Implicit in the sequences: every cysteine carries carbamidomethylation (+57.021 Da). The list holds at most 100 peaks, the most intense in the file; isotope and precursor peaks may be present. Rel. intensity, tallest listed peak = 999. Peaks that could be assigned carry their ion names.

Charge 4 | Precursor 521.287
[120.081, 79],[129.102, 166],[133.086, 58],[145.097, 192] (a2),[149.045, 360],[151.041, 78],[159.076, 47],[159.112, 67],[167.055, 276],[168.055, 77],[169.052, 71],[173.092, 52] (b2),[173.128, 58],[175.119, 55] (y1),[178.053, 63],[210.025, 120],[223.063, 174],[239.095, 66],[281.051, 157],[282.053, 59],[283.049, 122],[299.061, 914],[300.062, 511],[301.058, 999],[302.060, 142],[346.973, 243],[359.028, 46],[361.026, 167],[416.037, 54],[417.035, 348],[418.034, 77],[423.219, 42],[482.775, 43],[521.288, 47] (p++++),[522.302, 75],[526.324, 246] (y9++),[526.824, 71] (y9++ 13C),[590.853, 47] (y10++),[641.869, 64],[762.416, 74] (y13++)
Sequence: TASVSINQTEPPKVRLEGR
Probability: 0.90
Modifications: none
Molecular formula: C88H152N28O30
Theoretical neutral mass: 2081.1229 Da
Intensity explained: 12%
Bonds covered: 5 of 18
Protein match: Ephrin type-A receptor 2 (EPHA2, P29317)
Order not fixed by the main ion series: T1-A2, S3-I6, N7-T9, P11-G18

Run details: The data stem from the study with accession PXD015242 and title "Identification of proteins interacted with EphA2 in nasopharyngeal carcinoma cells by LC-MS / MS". Species: Homo sapiens. Sample details: strain: 5-8F nasopharyngeal carcinoma cell line; material: cell lysate; health: nasopharyngeal carcinoma; extract: anti-EphA2 co-immunoprecipitate, SDS-PAGE in-gel tryptic digest. Enzymatic digestion was performed using trypsin. Mass spectrometer: Q Exactive. Fragmentation method: HCD.